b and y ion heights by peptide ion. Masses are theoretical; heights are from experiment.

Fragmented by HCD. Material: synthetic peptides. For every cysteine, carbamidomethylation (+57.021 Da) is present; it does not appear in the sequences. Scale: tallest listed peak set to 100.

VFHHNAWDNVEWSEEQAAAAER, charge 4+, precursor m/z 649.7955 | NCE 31
[175.1190,84] <y1>
[247.1441,9] <b2>
[259.1401,12] <y5++>
[298.1453,1] <b7+++>
[304.1616,14] <y2>
[318.1561,7] <b5++>
[353.6746,13] <b6++>
[375.1987,40] <y3>
[384.2030,9] <b3>
[423.2092,5] <y8++>
[446.2358,71] <y4>
[446.7143,4] <b7++>
[450.5389,2] <b11+++>
[504.2278,14] <b8++>
[517.2729,100] <y5>
[521.2619,13] <b4>
[561.2492,33] <b9++>
[588.3100,96] <y6>
[610.7834,26] <b10++>
[635.3049,6] <b5>
[675.3047,70] <b11++>
[706.3420,10] <b6>
[716.3686,59] <y7>
[768.3444,16] <b12++>
[811.8604,14] <b13++>
[845.4112,19] <y8>
[876.3817,1] <b14++>
[892.4213,19] <b7>
[940.9030,5] <b15++>
[974.4537,9] <y9>
[1004.9323,3] <b16++>
[1007.4482,10] <b8>
[1040.4508,2] <b17++>
[1061.4858,5] <y10>
[1106.9857,2] <y19++>
[1121.4912,14] <b9>
[1220.5596,15] <b10>
[1247.5651,3] <y11>
[1349.6022,5] <b11>
[1376.6077,1] <y12>
[1535.6815,3] <b12>
[1622.7135,3] <b13>

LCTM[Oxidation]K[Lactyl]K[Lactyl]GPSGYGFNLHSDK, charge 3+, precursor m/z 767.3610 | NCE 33
[147.1128,11] <y1>
[262.1397,12] <y2>
[300.1610,3] <y5++>
[349.1718,48] <y3>
[357.1825,2] <y6++>
[430.7167,4] <y7++>
[459.2274,11] <y8++>
[486.2307,52] <y4>
[490.2330,2] <b7++>
[540.7591,6] <y9++>
[569.2698,14] <y10++>
[599.3148,19] <y5>
[612.7858,4] <y11++>
[661.3122,23] <y12++>
[689.8229,21] <y13++>
[713.3577,31] <y6>
[789.8810,11] <y14++>
[860.4261,23] <y7>
[889.9390,7] <y15++>
[917.4476,100] <y8>
[922.4373,2] <b6>
[963.4567,6] <y16++>
[979.4587,13] <b7>
[1013.9806,6] <y17++>
[1076.5115,2] <b8>
[1080.5109,31] <y9>
[1137.5323,61] <y10>
[1224.5643,39] <y11>
[1321.6172,33] <y12>
[1378.6385,58] <y13>
[1578.7546,10] <y14>
[1778.8708,2] <y15>

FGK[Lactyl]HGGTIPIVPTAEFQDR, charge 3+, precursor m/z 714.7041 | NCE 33
[175.1190,21] <y1>
[290.1459,9] <y2>
[300.1505,1] <b5++>
[405.2133,1] <b3>
[418.2045,2] <y3>
[435.7271,2] <b8++>
[482.2302,23] <y8++>
[484.2534,12] <b9++>
[531.7643,1] <y9++>
[540.7955,2] <b10++>
[565.2729,9] <y4>
[599.2936,2] <b5>
[656.3151,2] <b6>
[694.3155,8] <y5>
[757.3628,7] <b7>
[765.3526,21] <y6>
[772.4094,1] <y14++>
[789.4197,3] <b15++>
[866.4003,22] <y7>
[870.4468,30] <b8>
[963.4531,100] <y8>
[967.4996,4] <b9>
[969.5076,14] <y17++>
[1062.5215,8] <y9>
[1080.5836,21] <b10>
[1175.6055,2] <y10>
[1179.6521,9] <b11>
[1272.6583,3] <y11>

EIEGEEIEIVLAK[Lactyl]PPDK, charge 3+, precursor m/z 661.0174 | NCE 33
[147.1128,7] <y1>
[243.1339,10] <b2>
[262.1397,3] <y2>
[359.1925,10] <y3>
[372.1765,5] <b3>
[420.7449,2] <y7++>
[429.1980,3] <b4>
[456.2453,100] <y4>
[558.2406,7] <b5>
[656.3614,23] <y5>
[687.2832,12] <b6>
[727.3985,30] <y6>
[800.3672,12] <b7>
[840.4825,33] <y7>
[929.4099,14] <b8>
[939.5510,14] <y8>
[1042.4939,7] <b9>
[1052.6350,3] <y9>
[1141.5623,3] <b10>
[1181.6776,2] <y10>

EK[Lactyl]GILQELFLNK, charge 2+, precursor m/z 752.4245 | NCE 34
[147.1128,77] <y1>
[261.1557,85] <y2>
[330.1660,56] <b2>
[374.2398,43] <y3>
[387.1874,100] <b3>
[521.3082,48] <y4>
[634.3923,43] <y5>
[763.4349,35] <y6>
[1004.5775,76] <y8>
[1174.6830,65] <y10>